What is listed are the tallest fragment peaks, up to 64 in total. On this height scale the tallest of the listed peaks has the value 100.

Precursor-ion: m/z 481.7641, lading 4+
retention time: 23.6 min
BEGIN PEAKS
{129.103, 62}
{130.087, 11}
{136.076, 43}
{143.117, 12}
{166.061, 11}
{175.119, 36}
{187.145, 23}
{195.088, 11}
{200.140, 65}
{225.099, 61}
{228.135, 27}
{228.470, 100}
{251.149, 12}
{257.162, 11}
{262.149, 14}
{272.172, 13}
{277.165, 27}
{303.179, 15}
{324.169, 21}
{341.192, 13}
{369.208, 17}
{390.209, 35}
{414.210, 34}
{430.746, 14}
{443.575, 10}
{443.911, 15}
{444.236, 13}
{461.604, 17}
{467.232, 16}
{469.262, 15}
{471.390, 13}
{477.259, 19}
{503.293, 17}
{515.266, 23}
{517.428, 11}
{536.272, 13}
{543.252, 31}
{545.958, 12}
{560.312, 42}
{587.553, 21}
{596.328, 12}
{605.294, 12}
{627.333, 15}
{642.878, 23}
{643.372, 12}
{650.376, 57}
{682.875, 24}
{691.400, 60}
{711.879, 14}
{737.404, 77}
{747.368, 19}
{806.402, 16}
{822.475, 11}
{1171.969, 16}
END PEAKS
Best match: REQEPTERPLKGIQSR, probability 99%
Formula: C80H138N28O27 | Calculated mass: 1923.0286 Da | Error: -0.7 ppm | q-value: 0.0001 | Organism: Homo sapiens | Neutral mass: 1923.027 Da | Order taken from the database: R1-Q3, T6-K11
Explained peaks:
m/z 691.400: y12 2+
m/z 560.312: y5
m/z 175.119: y1
m/z 390.209: y3
m/z 414.210: b3
m/z 543.252: b4
m/z 682.875: b11 2+
m/z 642.878: y11 2+
m/z 477.259: p-H2O 4+
m/z 503.293: y4
m/z 262.149: y2

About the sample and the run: Source organism: Homo sapiens. Sample details: strain: HEK-293T; material: nuclear extract; extract: mNeonGreen-Trap immunoprecipitation. Proteins were subjected to digestion with trypsin. MS/MS on Orbitrap Exploris 480, fragmentation by HCD.